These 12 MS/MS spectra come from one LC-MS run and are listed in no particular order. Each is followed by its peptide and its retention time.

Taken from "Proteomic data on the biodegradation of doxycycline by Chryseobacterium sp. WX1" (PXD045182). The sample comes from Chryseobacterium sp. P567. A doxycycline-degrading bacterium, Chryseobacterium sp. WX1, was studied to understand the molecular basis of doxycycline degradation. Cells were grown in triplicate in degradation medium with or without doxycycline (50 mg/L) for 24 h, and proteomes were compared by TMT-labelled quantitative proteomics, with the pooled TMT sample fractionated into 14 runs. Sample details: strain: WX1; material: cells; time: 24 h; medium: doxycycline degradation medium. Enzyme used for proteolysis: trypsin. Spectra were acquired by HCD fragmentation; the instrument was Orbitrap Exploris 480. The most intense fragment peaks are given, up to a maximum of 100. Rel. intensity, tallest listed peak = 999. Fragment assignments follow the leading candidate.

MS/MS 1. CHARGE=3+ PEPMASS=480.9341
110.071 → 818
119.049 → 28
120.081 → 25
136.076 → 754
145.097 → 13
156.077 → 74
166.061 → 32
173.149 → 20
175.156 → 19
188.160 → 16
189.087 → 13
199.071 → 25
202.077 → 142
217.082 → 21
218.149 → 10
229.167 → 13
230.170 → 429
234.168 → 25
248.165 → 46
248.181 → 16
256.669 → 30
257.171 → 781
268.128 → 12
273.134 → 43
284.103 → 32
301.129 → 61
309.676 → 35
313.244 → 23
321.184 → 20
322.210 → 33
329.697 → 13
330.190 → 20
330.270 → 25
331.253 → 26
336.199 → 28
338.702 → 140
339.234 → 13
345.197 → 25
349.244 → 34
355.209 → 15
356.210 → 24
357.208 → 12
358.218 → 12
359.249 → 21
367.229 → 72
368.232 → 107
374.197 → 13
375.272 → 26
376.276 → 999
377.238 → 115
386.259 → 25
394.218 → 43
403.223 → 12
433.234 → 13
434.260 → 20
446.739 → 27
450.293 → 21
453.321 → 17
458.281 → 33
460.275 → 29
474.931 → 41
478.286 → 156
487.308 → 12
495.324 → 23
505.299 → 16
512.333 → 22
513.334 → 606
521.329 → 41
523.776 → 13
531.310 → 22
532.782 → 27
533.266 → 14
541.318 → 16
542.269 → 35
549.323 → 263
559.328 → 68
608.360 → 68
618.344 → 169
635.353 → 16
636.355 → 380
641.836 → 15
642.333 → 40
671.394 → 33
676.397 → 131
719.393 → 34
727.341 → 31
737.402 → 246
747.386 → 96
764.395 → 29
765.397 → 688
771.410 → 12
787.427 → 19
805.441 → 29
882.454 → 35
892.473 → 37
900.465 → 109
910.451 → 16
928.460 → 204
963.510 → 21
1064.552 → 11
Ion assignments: imm. H (110.07); imm. F (120.08); imm. Y (136.08); int SE-CO (189.09); int SE-H2O (199.07); int SE (217.08); whole tag (230.17); y2++ (257.17); int YH-CO (273.13); int YH (301.13); y3-NH3++ (330.19); y3++ (338.70); a1 (349.24); y1-NH3 (359.25); y1 (376.28); b1 (377.24); y4-H2O++ (394.22); y4++ (403.22); y5++ (446.74); a2 (450.29); b2-H2O (460.28); parent-H2O+++ (474.93); b2 (478.29); y2-H2O (495.32); y2 (513.33); a3 (521.33); y7-H2O++ (523.78); b3-H2O (531.31); y7++ (532.78); b7++ (533.27); b3 (549.32); a4 (608.36); b4-H2O (618.34); b4 (636.36); y3 (676.40); a5 (737.40); b5-H2O (747.39); b5 (765.40); y4-H2O (787.43); y4 (805.44); y5 (892.47); a6 (900.47); b6-H2O (910.45); b6 (928.46); y6 (963.51); y7 (1064.55)
Match: [TMT6plex]-FTASEYHK[TMT6plex]
Posterior probability: 0.99
Could also be: none
tR = 21.4 min

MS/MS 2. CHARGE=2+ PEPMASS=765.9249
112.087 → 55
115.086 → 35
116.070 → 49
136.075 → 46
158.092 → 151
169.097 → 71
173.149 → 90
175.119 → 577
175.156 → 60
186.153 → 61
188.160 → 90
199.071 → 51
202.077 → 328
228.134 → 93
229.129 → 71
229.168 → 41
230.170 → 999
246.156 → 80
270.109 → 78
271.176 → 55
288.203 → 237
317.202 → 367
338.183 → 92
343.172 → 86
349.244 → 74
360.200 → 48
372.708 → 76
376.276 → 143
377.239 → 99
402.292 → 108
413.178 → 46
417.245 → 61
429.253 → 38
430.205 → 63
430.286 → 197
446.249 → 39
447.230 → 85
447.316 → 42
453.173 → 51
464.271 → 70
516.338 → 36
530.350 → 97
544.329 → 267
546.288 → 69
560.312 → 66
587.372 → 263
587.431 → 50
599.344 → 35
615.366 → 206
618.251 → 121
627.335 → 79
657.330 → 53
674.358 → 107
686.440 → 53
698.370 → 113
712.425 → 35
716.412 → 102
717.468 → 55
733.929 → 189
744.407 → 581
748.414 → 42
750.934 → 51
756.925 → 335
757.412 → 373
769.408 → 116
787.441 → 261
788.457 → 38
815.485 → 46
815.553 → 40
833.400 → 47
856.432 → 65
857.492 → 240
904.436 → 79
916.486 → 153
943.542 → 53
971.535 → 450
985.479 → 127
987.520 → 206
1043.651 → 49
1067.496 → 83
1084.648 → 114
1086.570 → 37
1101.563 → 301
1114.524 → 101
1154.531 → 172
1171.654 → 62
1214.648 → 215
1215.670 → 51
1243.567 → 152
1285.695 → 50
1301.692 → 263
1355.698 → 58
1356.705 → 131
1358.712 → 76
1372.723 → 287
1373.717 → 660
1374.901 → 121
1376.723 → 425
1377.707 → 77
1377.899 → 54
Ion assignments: imm. R-NH3 (112.09); y1-NH3 (158.09); y1 (175.12); int LN (228.13); y2-NH3 (229.13); whole tag (230.17); y2 (246.16); b1 (317.20); y3-NH3 (343.17); y3 (360.20); a2 (402.29); y4-NH3 (430.21); b2 (430.29); y4 (447.23); a3 (516.34); b3 (544.33); y5 (560.31); a4 (587.37); b4 (615.37); y6-NH3 (657.33); y6 (674.36); a5 (716.41); b5 (744.41); parent-H2O++ (756.93); parent-NH3++ (757.41); y7 (787.44); b6 (857.49); y8 (916.49); a7 (943.54); b7 (971.54); y9 (987.52); y10 (1101.56); b9 (1171.65); y11 (1214.65); b10 (1285.70)
Match: [TMT6plex]-SLNAELNISNAR
Posterior probability: 0.99
Could also be: none
tR = 28.1 min

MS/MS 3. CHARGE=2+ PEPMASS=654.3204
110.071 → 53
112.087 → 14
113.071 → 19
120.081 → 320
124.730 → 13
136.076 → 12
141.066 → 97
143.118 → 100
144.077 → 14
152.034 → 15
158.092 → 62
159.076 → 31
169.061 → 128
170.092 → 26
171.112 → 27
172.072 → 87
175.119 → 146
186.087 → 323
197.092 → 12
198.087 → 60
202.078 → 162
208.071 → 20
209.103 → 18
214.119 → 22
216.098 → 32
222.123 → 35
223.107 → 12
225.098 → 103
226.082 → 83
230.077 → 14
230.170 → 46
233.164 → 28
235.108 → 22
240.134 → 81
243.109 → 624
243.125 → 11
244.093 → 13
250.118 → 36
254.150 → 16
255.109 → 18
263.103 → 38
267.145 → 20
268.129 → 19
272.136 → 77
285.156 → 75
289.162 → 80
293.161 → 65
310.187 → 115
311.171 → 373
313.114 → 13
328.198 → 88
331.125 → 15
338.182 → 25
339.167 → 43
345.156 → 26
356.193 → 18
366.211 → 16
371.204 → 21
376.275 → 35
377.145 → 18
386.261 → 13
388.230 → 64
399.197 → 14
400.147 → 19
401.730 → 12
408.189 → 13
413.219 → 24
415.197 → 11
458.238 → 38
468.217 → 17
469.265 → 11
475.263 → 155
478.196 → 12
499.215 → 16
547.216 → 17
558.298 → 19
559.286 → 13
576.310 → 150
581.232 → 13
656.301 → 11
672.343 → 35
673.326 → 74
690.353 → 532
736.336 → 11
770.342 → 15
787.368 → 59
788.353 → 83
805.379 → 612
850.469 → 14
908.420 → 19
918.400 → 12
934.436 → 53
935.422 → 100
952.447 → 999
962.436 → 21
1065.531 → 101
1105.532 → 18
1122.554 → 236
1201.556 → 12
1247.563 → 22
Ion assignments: imm. R-NH3 (112.09); imm. F (120.08); int GL-CO (143.12); int NG-CO (144.08); a2 (158.09); b2-NH3 (169.06); int GL (171.11); int NG (172.07); y1 (175.12); b2 (186.09); int NT-H2O (198.09); int VN (214.12); int NT (216.10); b3-H2O (225.10); b3-NH3 (226.08); int DN (230.08); int FD-CO (235.11); b3 (243.11); int FD (263.10); y2-NH3 (272.14); int NGL (285.16); y2 (289.16); int DNT-H2O (313.11); a4 (328.20); int DNT (331.13); b4-H2O (338.18); b4-NH3 (339.17); b4 (356.19); y3-NH3 (371.20); int FDN (377.15); y3 (388.23); y4-NH3 (458.24); y8-NH3++ (468.22); y4 (475.26); int FDNT (478.20); y5-H2O (558.30); y5-NH3 (559.29); y5 (576.31); y6-H2O (672.34); y6-NH3 (673.33); y6 (690.35); y7-H2O (787.37); y7-NH3 (788.35); y7 (805.38); y8-H2O (934.44); y8-NH3 (935.42); y8 (952.45); y9 (1065.53); y10-NH3 (1105.53); y10 (1122.55)
Match: ANGLFDNTSVNR
Posterior probability: 0.99
Could also be: none
tR = 19.8 min

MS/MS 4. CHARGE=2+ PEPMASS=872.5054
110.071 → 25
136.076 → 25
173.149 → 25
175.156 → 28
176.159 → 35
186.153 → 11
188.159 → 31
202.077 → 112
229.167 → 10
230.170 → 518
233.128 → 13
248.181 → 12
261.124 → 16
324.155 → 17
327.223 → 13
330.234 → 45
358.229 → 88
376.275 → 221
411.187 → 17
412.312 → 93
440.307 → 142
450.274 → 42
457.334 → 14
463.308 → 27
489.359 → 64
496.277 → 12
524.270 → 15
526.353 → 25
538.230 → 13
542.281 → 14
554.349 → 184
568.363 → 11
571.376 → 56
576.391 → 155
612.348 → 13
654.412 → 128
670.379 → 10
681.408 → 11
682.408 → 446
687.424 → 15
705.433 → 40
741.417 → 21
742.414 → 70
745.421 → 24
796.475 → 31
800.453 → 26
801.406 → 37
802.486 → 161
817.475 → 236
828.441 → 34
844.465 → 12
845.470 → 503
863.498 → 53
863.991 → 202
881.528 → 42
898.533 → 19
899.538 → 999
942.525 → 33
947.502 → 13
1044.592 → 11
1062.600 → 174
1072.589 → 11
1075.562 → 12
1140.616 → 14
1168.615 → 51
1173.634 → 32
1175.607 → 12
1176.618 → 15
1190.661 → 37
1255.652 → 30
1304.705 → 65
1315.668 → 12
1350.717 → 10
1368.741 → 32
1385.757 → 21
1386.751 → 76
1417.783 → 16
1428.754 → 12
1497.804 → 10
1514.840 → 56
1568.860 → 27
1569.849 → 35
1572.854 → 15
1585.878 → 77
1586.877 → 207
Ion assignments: imm. Y (136.08); whole tag (230.17); int YP-CO (233.13); int YP (261.12); int PPE (324.16); b1 (327.22); y1 (376.28); int PPES (411.19); a2 (412.31); b2 (440.31); y6++ (450.27); y2 (489.36); int PPESL (524.27); a3 (526.35); b3 (554.35); y3 (576.39); a4 (654.41); b4 (682.41); y4-H2O (687.42); y4 (705.43); y5 (802.49); a5 (817.48); b5-NH3 (828.44); b5 (845.47); parent-H2O++ (863.50); parent-NH3++ (863.99); y6-H2O (881.53); y6 (899.54); b6 (942.53); y7-H2O (1044.59); y7 (1062.60); b8 (1168.62); y8-NH3 (1173.63); y8 (1190.66); b9 (1255.65); y9 (1304.71); b10-H2O (1350.72); b10 (1368.74); y10 (1417.78)
Match: [TMT6plex]-PLNQYPPESLK[TMT6plex]
Posterior probability: 0.99
Could also be: none
tR = 31.5 min

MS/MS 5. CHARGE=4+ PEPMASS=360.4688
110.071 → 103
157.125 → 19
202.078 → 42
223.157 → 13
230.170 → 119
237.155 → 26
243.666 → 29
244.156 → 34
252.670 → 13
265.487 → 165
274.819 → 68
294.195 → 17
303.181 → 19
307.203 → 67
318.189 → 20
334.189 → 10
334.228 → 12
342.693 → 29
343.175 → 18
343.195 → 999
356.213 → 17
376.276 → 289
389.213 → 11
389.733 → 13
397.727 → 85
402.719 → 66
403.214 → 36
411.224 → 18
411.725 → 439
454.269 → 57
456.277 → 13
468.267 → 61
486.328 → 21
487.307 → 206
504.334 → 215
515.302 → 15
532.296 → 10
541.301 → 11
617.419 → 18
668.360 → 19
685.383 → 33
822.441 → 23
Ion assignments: imm. H (110.07); whole tag (230.17); b2++ (237.16); y2-NH3++ (244.16); y2++ (252.67); b5+++ (274.82); b4-H2O++ (334.19); b4++ (343.20); parent-NH3++++ (356.21); y1 (376.28); b5-H2O++ (402.72); b5-NH3++ (403.21); b5++ (411.73); b2-NH3 (456.28); b6++ (468.27); y2-H2O (486.33); y2-NH3 (487.31); y2 (504.33); b7++ (532.30); y3 (617.42); b4-NH3 (668.36); b4 (685.38); b5 (822.44)
Match: [TMT6plex]-SRPDHIQK[TMT6plex]
Posterior probability: 0.99
Could also be: none
tR = 11.9 min

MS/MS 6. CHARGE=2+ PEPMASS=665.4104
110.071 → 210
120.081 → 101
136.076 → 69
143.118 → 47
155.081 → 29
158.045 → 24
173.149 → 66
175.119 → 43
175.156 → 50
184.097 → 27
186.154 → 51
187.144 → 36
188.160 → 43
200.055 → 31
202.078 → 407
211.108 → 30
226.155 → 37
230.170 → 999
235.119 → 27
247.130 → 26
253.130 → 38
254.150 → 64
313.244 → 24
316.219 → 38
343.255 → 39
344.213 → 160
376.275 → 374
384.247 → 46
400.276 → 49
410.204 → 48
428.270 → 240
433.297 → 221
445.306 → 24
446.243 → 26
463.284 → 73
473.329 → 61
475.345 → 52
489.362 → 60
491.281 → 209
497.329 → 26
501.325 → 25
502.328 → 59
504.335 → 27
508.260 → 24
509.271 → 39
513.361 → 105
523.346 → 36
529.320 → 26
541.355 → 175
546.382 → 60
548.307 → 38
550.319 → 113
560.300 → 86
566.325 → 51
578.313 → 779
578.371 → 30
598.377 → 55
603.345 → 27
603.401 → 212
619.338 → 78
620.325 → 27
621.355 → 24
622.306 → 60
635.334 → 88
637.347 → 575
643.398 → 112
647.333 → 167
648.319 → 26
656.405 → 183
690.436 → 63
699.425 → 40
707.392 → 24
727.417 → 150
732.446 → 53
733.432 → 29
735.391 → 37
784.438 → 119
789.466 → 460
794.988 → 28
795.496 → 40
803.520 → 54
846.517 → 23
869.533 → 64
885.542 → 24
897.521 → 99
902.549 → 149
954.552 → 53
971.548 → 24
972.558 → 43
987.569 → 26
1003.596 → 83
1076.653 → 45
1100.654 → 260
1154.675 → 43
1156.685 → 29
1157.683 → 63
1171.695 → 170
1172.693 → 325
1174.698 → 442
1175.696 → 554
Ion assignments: whole tag (230.17); y1 (376.28); a2 (400.28); b2 (428.27); y2 (433.30); a3 (513.36); b3-H2O (523.35); b3 (541.36); y3 (546.38); b4 (598.38); y4 (603.40); parent-H2O++ (656.41); a5 (699.43); b5 (727.42); y5 (732.45); b6 (784.44); y6 (789.47); a7 (869.53); b7 (897.52); y7 (902.55); b8 (954.55); y8 (1003.60)
Match: [TMT6plex]-PTIGEGIGK[TMT6plex]
Posterior probability: 0.95
Could also be: none
tR = 27.6 min

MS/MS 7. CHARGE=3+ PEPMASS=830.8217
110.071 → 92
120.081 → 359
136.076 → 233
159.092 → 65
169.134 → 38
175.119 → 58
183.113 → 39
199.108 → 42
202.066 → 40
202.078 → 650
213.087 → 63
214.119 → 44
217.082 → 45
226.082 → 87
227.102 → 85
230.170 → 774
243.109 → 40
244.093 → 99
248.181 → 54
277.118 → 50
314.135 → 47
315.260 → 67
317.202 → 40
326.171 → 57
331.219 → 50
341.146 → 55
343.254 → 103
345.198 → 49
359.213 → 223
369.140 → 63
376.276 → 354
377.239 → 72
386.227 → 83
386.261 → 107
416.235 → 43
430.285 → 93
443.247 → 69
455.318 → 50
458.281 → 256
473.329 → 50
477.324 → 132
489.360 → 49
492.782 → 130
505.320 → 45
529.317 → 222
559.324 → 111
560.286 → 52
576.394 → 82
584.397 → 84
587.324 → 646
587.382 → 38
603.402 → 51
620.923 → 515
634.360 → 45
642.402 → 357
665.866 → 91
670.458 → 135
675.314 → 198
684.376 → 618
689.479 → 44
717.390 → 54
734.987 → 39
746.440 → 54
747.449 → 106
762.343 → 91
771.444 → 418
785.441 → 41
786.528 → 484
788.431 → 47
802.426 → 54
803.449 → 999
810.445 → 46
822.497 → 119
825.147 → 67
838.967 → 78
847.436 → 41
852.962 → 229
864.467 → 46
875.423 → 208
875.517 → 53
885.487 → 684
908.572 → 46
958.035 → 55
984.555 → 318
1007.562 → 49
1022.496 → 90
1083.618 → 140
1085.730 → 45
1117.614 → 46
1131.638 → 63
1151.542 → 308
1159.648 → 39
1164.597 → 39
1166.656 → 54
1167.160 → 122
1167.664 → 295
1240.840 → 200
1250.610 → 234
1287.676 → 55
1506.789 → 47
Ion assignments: imm. F (120.08); whole tag (230.17); b1 (317.20); int EVP (326.17); y1 (376.28); y2 (477.32); b3 (560.29); y3 (576.39); y7++ (620.92); y8++ (670.46); b4 (675.31); y4 (689.48); y9++ (734.99); b5 (762.34); y5 (786.53); parent-NH3+++ (825.15); a6 (847.44); b11++ (852.96); b6 (875.42); y12++ (908.57); b13++ (958.04); b14++ (1007.56); b7 (1022.50); b8 (1151.54); y7 (1240.84); b9 (1250.61)
Match: [TMT6plex]-SNEN[Deamidated]SLFEVPK[TMT6plex]PLVTK[TMT6plex]
Posterior probability: 0.98
Could also be: none
tR = 37.9 min

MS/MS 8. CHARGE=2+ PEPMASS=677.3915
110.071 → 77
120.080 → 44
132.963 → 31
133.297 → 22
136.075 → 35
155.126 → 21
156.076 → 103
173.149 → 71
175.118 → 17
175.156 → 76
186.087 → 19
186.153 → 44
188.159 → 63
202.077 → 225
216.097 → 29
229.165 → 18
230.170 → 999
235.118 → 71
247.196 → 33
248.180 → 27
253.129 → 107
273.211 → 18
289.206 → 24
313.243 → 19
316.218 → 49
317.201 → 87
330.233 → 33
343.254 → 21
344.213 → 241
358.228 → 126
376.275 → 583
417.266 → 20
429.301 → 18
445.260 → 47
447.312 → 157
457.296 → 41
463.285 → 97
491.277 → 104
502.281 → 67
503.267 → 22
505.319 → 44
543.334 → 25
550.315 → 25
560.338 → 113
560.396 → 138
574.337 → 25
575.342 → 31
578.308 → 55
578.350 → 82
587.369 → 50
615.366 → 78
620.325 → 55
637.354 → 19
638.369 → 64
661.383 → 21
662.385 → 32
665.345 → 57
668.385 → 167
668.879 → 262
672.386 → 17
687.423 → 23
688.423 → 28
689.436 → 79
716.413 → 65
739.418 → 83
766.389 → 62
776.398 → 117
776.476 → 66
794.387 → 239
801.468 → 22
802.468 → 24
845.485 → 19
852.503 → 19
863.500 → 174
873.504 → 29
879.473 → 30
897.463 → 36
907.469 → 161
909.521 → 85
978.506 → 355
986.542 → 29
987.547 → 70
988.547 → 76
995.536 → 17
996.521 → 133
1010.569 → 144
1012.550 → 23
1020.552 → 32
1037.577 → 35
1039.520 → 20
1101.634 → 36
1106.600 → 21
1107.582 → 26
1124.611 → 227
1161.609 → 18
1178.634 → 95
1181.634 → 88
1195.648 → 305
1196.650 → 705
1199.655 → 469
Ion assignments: imm. F (120.08); whole tag (230.17); a1 (289.21); b1 (317.20); y1 (376.28); a2 (417.27); b2 (445.26); b3 (502.28); a4 (587.37); b4 (615.37); y3 (638.37); parent-H2O++ (668.39); parent-NH3++ (668.88); a5 (688.42); b5 (716.41); y4 (739.42); y5 (852.50); y6 (909.52); b7 (978.51); y7-NH3 (1020.55); y7 (1037.58)
Match: [TMT6plex]-SQGLTFDK[TMT6plex]
Posterior probability: 0.95
Could also be: none
Apparently also in the isolation window: [TMT6plex]-NFSSELAK[TMT6plex] [z=2] - y2 (447.31); b2 (491.28); y3 (560.40); b3 (578.31); b4 (665.35); y4 (689.44); b5 (794.39); y6 (863.50); b6 (907.47); y7 (1010.57)
tR = 27.5 min

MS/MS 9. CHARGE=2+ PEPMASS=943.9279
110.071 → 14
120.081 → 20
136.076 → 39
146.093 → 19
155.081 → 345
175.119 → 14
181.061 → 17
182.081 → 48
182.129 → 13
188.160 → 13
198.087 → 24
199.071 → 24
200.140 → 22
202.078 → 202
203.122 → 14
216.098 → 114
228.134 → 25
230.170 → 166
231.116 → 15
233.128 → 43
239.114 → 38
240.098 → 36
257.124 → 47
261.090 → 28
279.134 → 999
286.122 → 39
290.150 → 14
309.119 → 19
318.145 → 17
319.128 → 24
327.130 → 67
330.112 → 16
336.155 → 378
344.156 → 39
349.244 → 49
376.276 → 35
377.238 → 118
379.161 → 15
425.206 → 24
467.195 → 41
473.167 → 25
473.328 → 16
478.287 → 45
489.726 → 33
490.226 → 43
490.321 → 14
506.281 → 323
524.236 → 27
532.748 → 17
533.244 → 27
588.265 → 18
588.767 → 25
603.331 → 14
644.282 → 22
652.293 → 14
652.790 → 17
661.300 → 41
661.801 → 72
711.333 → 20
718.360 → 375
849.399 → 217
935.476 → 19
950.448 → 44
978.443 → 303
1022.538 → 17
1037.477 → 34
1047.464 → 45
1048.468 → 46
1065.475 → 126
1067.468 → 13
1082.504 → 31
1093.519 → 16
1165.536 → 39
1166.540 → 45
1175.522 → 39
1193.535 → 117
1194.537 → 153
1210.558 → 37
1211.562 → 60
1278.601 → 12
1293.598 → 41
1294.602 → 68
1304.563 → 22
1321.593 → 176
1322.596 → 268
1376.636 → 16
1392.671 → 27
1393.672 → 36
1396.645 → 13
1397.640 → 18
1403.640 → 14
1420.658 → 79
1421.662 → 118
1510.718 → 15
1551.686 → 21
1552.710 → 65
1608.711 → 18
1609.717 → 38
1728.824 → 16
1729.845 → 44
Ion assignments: imm. F (120.08); imm. Y (136.08); int GP (155.08); y1 (182.08); int SQ-H2O (198.09); int QV-CO (200.14); int VM-CO (203.12); int SQ (216.10); int QV (228.13); whole tag (230.17); int VM (231.12); int QQ (257.12); int ME (261.09); y2 (279.13); int MGP (286.12); y3-H2O (318.15); y3 (336.16); int SQQ (344.16); a1 (349.24); b1 (377.24); y4 (467.20); int EPDM (473.17); a2 (478.29); b2 (506.28); b3 (603.33); b4 (718.36); b5 (849.40); a6 (950.45); b6 (978.44); a7 (1037.48); b7-H2O (1047.46); b7-H2O 13C (1048.47); b7 (1065.48); a8 (1165.54); a8 13C (1166.54); b8-H2O (1175.52); b8 (1193.54); b8 13C (1194.54); a9 (1293.60); b9-NH3 (1304.56); b9 (1321.59); b9 13C (1322.60); a10 (1392.67); a10 13C (1393.67); b10-NH3 (1403.64); b10 (1420.66); b10 13C (1421.66); b12 (1608.71)
Match: [TMT6plex]-FEPDMESQQVMGPY
Posterior probability: 0.99
Could also be: none
tR = 36.5 min

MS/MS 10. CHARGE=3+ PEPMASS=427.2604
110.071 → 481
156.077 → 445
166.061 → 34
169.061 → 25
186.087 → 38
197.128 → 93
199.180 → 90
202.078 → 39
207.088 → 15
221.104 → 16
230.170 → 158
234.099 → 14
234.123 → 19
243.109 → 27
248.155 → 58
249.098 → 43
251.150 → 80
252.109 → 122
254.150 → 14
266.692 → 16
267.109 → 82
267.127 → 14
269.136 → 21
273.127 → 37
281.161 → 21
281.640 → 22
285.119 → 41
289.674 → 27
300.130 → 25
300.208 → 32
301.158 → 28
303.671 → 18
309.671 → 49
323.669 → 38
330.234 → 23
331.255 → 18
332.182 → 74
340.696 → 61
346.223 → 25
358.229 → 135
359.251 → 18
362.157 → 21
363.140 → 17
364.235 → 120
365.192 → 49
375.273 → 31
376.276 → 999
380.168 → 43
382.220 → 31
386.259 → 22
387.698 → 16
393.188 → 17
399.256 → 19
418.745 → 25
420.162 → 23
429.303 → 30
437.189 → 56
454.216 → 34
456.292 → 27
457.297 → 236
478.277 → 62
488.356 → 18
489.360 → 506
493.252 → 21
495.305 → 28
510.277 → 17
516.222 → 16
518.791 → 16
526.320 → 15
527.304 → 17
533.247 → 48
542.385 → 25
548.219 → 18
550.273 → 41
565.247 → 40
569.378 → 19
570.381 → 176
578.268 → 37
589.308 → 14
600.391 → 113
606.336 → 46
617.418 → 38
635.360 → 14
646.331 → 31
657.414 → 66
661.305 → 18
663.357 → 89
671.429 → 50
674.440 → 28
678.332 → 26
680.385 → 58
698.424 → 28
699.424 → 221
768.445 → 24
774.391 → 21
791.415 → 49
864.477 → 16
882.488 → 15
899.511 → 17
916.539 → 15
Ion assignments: imm. H (110.07); int QG (186.09); a2 (199.18); whole tag (230.17); int NQ (243.11); int IH (251.15); int HN (252.11); int NQG (300.13); b5++ (303.67); b6-NH3++ (323.67); b6++ (332.18); b3-H2O (346.22); y1-NH3 (359.25); b3 (364.24); int IHN (365.19); y1 (376.28); int HNQ (380.17); b7-NH3++ (387.70); int HNQG (437.19); b4 (478.28); y2 (489.36); int IHNQ (493.25); y7-NH3++ (518.79); y7++ (527.30); b5-NH3 (589.31); y3-NH3 (600.39); b5 (606.34); y3 (617.42); a6 (635.36); b6-NH3 (646.33); y4-NH3 (657.41); b6 (663.36); y4 (674.44); b7-NH3 (774.39); b7 (791.42); y6-NH3 (899.51); y6 (916.54)
Match: LIHNQGQIK[TMT6plex]
Posterior probability: 0.99
Could also be: none
tR = 12.3 min

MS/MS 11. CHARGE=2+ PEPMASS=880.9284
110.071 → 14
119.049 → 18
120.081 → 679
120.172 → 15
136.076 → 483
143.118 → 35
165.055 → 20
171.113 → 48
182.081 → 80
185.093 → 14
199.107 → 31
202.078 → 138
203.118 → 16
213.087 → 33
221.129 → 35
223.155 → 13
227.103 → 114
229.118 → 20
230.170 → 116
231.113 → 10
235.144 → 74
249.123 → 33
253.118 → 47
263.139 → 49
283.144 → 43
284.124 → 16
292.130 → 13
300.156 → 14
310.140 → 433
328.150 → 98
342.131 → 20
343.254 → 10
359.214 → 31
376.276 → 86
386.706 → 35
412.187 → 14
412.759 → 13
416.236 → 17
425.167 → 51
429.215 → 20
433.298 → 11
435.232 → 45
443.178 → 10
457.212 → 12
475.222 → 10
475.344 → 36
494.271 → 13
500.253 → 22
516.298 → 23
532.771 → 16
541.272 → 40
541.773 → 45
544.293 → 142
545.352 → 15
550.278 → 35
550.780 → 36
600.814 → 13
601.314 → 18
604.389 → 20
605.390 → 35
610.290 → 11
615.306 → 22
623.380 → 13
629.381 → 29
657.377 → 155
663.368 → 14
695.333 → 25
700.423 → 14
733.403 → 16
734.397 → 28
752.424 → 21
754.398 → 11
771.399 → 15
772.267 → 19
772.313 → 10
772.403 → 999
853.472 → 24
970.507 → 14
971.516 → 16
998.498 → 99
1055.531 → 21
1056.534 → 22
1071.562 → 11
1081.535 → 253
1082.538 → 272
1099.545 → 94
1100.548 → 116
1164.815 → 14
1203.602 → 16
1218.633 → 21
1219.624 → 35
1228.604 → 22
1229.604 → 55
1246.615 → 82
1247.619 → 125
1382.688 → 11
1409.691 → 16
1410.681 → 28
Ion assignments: imm. F (120.08); imm. Y (136.08); int VA-CO (143.12); int VA (171.11); y1 (182.08); int DP-CO (185.09); int PE-CO (199.11); int DP (213.09); int TF-CO (221.13); int PE (227.10); int ID (229.12); whole tag (230.17); int TF-H2O (231.11); int YV-CO (235.14); int TF (249.12); y2 (253.12); int YV (263.14); int PET-H2O (310.14); int PET (328.15); int DPE (342.13); b1 (359.21); int TFY (412.19); b2 (416.24); int DPET (443.18); int PETF (475.22); a3 (516.30); b3 (544.29); a4 (629.38); b4 (657.38); b5-H2O (754.40); b5 (772.40); a7 (970.51); a7 13C (971.52); b7 (998.50); b8-H2O (1081.54); b8-H2O 13C (1082.54); b8 (1099.55); b8 13C (1100.55); b9-H2O (1228.60); b9 (1246.62); b9 13C (1247.62); b10 (1409.69)
Match: [TMT6plex]-EGQIDPETFYVAY
Posterior probability: 0.99
Could also be: none
tR = 39.1 min

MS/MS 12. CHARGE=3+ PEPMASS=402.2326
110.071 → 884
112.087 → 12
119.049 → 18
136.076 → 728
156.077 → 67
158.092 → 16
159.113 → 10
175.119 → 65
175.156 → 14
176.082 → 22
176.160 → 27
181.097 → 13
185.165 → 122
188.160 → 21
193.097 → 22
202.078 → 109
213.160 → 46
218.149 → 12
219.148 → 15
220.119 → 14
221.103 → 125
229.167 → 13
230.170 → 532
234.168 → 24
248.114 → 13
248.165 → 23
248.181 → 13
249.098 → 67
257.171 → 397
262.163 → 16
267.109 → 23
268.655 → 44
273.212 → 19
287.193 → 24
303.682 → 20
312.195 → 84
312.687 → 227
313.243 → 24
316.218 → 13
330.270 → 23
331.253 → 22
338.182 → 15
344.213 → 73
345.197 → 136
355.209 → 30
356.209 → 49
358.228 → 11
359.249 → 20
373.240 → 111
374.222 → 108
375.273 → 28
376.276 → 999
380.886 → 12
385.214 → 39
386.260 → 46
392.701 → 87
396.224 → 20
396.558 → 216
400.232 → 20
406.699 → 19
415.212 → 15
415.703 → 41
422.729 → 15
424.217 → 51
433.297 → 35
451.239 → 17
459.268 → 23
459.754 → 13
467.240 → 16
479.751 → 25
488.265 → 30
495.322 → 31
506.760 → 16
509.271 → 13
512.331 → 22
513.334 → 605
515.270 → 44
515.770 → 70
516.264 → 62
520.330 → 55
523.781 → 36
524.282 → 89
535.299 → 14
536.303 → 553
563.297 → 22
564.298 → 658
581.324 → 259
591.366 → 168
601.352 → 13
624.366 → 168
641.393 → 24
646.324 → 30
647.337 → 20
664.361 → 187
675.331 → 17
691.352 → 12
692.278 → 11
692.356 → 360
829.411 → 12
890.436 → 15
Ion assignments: imm. H (110.07); imm. Y (136.08); whole tag (230.17); y2++ (257.17); b1 (287.19); y3-NH3++ (312.69); a2 (316.22); b2 (344.21); y1-NH3 (359.25); a3 (373.24); y1 (376.28); parent-NH3+++ (396.56); b6-NH3++ (406.70); b6++ (415.21); y5-NH3++ (422.73); y6-NH3++ (451.24); y6++ (459.75); y2-H2O (495.32); y2 (513.33); a4 (536.30); b4 (564.30); y3-NH3 (624.37); y3 (641.39); a5 (664.36); b5-NH3 (675.33); b5 (692.36); b6 (829.41)
Match: [TMT6plex]-GGGYQHK[TMT6plex]
Posterior probability: 0.90
Could also be: none
tR = 10.5 min